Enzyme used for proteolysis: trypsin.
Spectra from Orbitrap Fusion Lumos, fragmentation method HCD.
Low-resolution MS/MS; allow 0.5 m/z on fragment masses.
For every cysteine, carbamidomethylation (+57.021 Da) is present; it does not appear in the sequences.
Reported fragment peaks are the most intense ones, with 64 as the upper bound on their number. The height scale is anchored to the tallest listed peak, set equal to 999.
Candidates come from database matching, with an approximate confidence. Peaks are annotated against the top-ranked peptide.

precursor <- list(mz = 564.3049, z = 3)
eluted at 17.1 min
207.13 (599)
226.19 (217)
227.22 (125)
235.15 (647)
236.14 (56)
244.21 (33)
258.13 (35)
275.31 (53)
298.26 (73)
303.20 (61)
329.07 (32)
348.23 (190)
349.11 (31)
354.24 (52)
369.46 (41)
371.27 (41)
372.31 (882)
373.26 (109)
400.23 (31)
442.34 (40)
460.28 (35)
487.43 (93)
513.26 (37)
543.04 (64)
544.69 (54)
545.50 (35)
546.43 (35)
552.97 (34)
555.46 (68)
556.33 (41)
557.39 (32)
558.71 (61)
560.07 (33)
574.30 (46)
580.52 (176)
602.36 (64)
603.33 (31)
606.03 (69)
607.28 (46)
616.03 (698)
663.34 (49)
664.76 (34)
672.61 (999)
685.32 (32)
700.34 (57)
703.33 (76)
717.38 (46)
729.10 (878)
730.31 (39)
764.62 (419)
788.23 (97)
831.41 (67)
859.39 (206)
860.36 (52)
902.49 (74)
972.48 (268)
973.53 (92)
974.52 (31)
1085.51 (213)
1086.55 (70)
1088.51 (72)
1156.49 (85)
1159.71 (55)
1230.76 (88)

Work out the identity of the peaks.
y2 +KK 275.31; y3 +P 372.31; y4²⁺ +D 244.21; y5 +S 574.30; y6 +E 703.33; y7 +K 831.41; y8 +A 902.49; y10 +DA 1088.51; y11 +A 1159.71; y11²⁺ 580.52; y12 +A 1230.76; y12²⁺ 616.03; y13²⁺ +L 672.61; y14²⁺ +I 729.10; y15²⁺ +A 764.62; b2 +YA 235.15; b3 +I 348.23; y3-H2O 354.24; y6-H2O 685.32; a2 207.13; y9²⁺ or y4 487.43; y3 iso1 373.26

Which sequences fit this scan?
YAILAADAAKESDPKK [99%]